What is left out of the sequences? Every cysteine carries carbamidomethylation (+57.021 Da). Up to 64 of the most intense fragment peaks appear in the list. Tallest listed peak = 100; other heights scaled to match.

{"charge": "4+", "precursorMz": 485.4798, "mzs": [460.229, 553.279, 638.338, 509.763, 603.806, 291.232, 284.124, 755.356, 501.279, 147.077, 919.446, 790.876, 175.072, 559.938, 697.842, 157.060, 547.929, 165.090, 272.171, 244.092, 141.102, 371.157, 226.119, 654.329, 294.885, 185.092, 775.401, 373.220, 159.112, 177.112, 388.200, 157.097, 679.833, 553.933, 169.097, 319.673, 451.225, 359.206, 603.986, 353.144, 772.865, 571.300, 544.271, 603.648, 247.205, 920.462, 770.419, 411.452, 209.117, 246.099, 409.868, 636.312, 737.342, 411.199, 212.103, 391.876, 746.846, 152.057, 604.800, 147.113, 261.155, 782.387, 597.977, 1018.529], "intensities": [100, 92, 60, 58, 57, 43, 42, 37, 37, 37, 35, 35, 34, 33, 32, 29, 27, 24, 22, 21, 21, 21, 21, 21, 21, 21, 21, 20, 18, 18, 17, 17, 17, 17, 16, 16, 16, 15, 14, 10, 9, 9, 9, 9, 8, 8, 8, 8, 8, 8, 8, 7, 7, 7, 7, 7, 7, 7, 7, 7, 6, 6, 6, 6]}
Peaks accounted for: 460.229 (y8²⁺) | 553.279 (y10²⁺) | 638.338 (y5) | 509.763 (y9²⁺) | 603.806 (y11²⁺) | 284.124 (internal PAD) | 755.356 (y14²⁺) | 501.279 (y4) | 147.077 (a2) | 919.446 (y8) | 790.876 (y15²⁺) | 175.072 (b2) | 559.938 (y16³⁺) | 697.842 (y13²⁺) | 157.060 (b2-H2O) | 272.171 (y2) | 244.092 (b3-H2O) | 141.102 (internal PA-CO) | 371.157 (internal SPAD) | 654.329 (y12²⁺) | 185.092 (internal SP) | 775.401 (y6) | 373.220 (y3) | 388.200 (y6²⁺) | 157.097 (internal VG) | 169.097 (internal PA) | 319.673 (y5²⁺) | 451.225 (y8-H2O²⁺) | 544.271 (y10-H2O²⁺) | 746.846 (y14-NH3²⁺) | 1018.529 (y9)
Sequence: SSSPADSTTSVGSHHQTPR, 0.99
Formula: C77H123N27O32 | Matched intensity: 71% | Neutral mass: 1937.890 Da | Stretches of unproven order: G12-S13, P18-R19

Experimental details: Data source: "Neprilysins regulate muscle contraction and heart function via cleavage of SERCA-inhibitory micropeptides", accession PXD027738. Sample: Drosophila melanogaster. The digestion used trypsin. The peptides were measured on Q Exactive.